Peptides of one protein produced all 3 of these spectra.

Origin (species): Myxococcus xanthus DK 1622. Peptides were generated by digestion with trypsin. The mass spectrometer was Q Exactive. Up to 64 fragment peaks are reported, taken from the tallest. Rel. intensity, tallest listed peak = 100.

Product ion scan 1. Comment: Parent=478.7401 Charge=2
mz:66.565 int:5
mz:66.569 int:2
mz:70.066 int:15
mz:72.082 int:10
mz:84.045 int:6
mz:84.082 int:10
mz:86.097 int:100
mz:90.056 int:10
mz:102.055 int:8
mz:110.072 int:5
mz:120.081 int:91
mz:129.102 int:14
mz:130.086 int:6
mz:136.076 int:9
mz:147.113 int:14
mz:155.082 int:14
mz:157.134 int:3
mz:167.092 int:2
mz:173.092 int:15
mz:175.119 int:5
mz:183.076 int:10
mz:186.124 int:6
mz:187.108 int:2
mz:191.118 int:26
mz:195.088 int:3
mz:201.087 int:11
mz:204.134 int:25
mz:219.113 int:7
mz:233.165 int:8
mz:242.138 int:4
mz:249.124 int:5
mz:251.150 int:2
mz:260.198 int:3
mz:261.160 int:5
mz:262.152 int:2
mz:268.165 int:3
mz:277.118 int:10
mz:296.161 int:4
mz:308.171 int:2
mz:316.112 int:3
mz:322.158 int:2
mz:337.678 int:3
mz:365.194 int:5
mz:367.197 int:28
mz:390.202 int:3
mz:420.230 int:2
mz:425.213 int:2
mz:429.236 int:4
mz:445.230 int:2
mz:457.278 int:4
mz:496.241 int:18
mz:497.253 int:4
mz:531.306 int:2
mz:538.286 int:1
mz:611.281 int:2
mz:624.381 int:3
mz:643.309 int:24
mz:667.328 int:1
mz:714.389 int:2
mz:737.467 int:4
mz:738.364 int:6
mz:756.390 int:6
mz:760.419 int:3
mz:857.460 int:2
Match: EALFEYGK
Posterior probability: 99%
Assignments: 147.113 is y1, 204.134 is y2, 367.197 is y3, 496.241 is y4, 643.309 is y5, 322.158 is y5^2, 756.390 is y6, 201.087 is b2, 129.102 is y1-18, 130.086 is y1-17, 186.124 is y2-18, 187.108 is y2-17, 183.076 is b2-18, 296.161 is b3-18, 102.055 is a1, 173.092 is a2, 233.165 is int. LF-28, 249.124 is int. FE-28, 261.160 is int. LF, 277.118 is int. FE, 390.202 is int. LFE, 84.045 is Imm-E-18, 84.082 is Imm-K-17, 86.097 is Imm-L/I, 120.081 is Imm-F, 136.076 is Imm-Y
Probable co-eluting peptide: GHLHLDFDAYSR (3+), giving 175.119 is y1, 195.088 is b2, 262.152 is y2, 308.171 is b3, 425.213 is y3, 445.230 is b4, 611.281 is y5

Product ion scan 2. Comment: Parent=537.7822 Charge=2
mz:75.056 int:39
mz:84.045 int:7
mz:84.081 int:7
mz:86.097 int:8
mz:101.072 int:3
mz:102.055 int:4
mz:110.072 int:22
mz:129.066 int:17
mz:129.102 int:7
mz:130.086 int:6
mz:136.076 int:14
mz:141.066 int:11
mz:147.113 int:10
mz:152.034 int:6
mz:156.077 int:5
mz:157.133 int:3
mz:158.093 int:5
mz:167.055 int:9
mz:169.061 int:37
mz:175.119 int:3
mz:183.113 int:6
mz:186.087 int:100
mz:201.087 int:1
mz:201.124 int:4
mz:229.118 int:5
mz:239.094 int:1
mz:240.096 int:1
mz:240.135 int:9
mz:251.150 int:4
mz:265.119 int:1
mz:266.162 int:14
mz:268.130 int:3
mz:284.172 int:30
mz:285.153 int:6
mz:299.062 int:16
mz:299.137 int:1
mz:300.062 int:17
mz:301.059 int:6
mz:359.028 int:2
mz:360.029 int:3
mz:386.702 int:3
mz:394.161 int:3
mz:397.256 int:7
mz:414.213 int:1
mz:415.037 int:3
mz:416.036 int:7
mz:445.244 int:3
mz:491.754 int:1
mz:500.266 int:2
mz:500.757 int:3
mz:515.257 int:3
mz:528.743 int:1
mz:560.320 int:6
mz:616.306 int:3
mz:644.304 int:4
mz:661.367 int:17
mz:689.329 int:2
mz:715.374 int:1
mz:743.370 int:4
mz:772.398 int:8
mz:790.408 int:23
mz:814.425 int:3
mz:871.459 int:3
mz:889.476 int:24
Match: GQVETYLHK
Posterior probability: 99%
Assignments: 147.113 is y1, 284.172 is y2, 397.256 is y3, 560.320 is y4, 661.367 is y5, 790.408 is y6, 889.476 is y7, 445.244 is y7^2, 186.087 is b2, 285.153 is b3, 129.102 is y1-18, 130.086 is y1-17, 266.162 is y2-18, 772.398 is y6-18, 386.702 is y6-18^2, 871.459 is y7-18, 500.266 is y8-18^2, 500.757 is y8-17^2, 169.061 is b2-17, 268.130 is b3-17, 158.093 is a2, 201.124 is int. VE-28, 229.118 is int. VE, 251.150 is int. LH, 265.119 is int. TY, 394.161 is int. ETY, 414.213 is int. YLH, 515.257 is int. TYLH, 84.045 is Imm-E-18, 84.081 is Imm-K-17, 86.097 is Imm-L/I, 101.072 is Imm-Q, 102.055 is Imm-E, 110.072 is Imm-H, 136.076 is Imm-Y

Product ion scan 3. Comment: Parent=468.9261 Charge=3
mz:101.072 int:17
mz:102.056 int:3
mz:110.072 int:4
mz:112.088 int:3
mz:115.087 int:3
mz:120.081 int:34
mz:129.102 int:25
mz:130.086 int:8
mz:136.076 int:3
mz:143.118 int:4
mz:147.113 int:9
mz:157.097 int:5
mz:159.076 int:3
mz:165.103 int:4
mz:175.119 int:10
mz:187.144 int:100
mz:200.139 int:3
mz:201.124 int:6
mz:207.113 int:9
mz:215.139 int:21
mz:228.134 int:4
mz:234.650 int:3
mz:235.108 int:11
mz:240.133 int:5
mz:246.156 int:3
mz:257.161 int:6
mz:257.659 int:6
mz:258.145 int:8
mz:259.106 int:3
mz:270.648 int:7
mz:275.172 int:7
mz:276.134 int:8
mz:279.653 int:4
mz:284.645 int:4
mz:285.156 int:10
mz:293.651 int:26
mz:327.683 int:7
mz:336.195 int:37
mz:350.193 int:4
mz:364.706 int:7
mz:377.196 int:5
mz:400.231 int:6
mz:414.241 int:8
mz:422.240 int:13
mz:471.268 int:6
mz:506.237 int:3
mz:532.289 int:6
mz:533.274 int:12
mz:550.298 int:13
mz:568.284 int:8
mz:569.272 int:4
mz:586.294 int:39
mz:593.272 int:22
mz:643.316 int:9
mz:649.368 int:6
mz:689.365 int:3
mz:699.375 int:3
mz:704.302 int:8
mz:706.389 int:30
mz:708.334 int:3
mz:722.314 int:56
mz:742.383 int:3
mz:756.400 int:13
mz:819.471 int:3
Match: RKDADIGVQFQK
Posterior probability: 99%
Assignments: 147.113 is y1, 275.172 is y2, 422.240 is y3, 550.298 is y4, 649.368 is y5, 706.389 is y6, 819.471 is y7, 400.231 is b3, 471.268 is b4, 586.294 is b5, 293.651 is b5^2, 699.375 is b6, 350.193 is b6^2, 756.400 is b7, 129.102 is y1-18, 130.086 is y1-17, 257.161 is y2-18, 258.145 is y2-17, 532.289 is y4-18, 533.274 is y4-17, 689.365 is y6-17, 568.284 is b5-18, 569.272 is b5-17, 284.645 is b5-18^2, 285.156 is int. GVQ, 101.072 is Imm-Q, 112.088 is Imm-R-17, 120.081 is Imm-F

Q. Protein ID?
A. Tol-pal system protein YbgF (ygbF, Q1D227).

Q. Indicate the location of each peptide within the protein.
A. RKDADIGVQFQK (120-131), GQVETYLHK (141-149), EALFEYGK (246-253).

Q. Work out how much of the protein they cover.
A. 29 of 323 residues, which is 9%.